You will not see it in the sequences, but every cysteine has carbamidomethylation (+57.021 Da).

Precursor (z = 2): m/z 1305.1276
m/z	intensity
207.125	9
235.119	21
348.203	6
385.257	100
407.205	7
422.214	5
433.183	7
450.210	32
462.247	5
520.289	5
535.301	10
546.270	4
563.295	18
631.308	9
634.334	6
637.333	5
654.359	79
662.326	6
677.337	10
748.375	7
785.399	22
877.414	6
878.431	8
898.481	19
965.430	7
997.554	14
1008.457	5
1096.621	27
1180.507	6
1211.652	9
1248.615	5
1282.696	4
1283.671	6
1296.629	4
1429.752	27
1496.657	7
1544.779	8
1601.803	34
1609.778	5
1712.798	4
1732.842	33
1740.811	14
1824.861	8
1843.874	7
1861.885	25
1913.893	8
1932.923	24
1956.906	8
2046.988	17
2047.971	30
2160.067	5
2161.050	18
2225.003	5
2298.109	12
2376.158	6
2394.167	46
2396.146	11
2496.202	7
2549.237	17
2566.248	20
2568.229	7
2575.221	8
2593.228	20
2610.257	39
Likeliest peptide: (carb)-ATPHINAEMGDFADVVLMPGDPLR, fairly high
Molecular formula: C113H177N31O36S2
Calculated mass: 2608.2414 Da
Error: -0.3 ppm
Intensity explained: 67%
Measured neutral mass: 2608.241 Da
Order not shown by the fragments: A1-T2, P3-H4, P19-D21, P22-R24
Assignments:
m/z 207.125: internal PH-CO
m/z 235.119: internal PH
m/z 348.203: internal PHI
m/z 385.257: y(3)
m/z 422.214: a(4)
m/z 450.210: b(4)
m/z 462.247: internal PHIN
m/z 535.301: a(5)
m/z 563.295: b(5)
m/z 637.333: y(6)-NH3
m/z 654.359: y(6)
m/z 662.326: internal PHINAE
m/z 677.337: b(6)
m/z 748.375: b(7)
m/z 785.399: y(7)
m/z 877.414: b(8)
m/z 898.481: y(8)
m/z 997.554: y(9)
m/z 1008.457: b(9)
m/z 1096.621: y(10)
m/z 1180.507: b(11)
m/z 1211.652: y(11)
m/z 1282.696: y(12)
m/z 1429.752: y(13)
m/z 1544.779: y(14)
m/z 1601.803: y(15)
m/z 1732.842: y(16)
m/z 1824.861: b(17)
m/z 1843.874: y(17)-H2O
m/z 1861.885: y(17)
m/z 1932.923: y(18)
m/z 2160.067: y(20)
m/z 2225.003: b(21)
m/z 2376.158: y(22)-H2O
m/z 2394.167: y(22)

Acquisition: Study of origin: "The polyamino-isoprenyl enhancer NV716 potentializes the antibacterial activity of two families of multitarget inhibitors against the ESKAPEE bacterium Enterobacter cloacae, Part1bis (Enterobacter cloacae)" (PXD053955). The sample was obtained from Enterobacter cloacae. Conditions of this sample: strain: ATCC 23355; material: cell lysate; extract: streptavidin enrichment of click-labelled proteins. The protein sample was treated with trypsin for digestion. Analysis was carried out on Q Exactive Plus. The software merged each recognised isotope cluster into one peak at charge 1.